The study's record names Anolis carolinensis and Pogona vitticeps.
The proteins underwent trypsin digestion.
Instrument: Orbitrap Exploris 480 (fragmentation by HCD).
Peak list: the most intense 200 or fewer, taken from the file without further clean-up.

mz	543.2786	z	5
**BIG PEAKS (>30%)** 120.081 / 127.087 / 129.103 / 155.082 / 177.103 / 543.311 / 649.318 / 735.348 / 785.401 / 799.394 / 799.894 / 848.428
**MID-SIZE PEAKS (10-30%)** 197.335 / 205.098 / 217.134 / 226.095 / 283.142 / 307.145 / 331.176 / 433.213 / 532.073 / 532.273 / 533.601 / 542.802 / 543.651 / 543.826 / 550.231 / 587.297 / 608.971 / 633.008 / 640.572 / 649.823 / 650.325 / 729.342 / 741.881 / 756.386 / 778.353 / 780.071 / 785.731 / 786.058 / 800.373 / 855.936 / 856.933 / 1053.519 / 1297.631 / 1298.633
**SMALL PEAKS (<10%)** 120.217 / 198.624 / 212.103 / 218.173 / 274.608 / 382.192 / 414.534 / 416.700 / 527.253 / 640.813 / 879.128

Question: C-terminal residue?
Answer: It is lysine (K).

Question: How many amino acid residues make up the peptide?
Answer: Length: 24 residues.

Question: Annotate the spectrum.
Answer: 120.081 F immonium | 127.087 a2 | 129.103 y1-H2O | 155.082 b2 | 177.103 internal GF-CO | 205.098 internal GF | 212.103 b3 | 307.145 y2 | 433.213 y10+++ | 527.253 y8++ | 550.231 y4 | 640.813 y10-NH3++ | 649.318 y10++ | 649.823 y10++ isotope | 650.325 y10++ 2nd isotope | 741.881 y12++ | 756.386 y19+++ | 778.353 y6 | 785.401 y20+++ | 785.731 y20+++ isotope | 799.394 y13++ | 799.894 y13++ isotope | 855.936 y14++ | 1053.519 y8 | 1297.631 y10 | 1298.633 y10 isotope

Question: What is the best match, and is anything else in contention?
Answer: GPGFSTRGEIIN[+0.9840]GKPFFKDINEC[+57.0215]K
Conf.: 98%

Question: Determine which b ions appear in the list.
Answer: b2 and b3.

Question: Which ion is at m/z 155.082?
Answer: The ion b2 gives the peak at m/z 155.082; it corresponds to the first 2 residues (GP), charge 1+.

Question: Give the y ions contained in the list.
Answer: y2, y4, y6, y8, y10, y12, y13, y14, y19 and y20.

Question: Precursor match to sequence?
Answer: Calculated m/z 543.2748 implies an error of +7.0 ppm.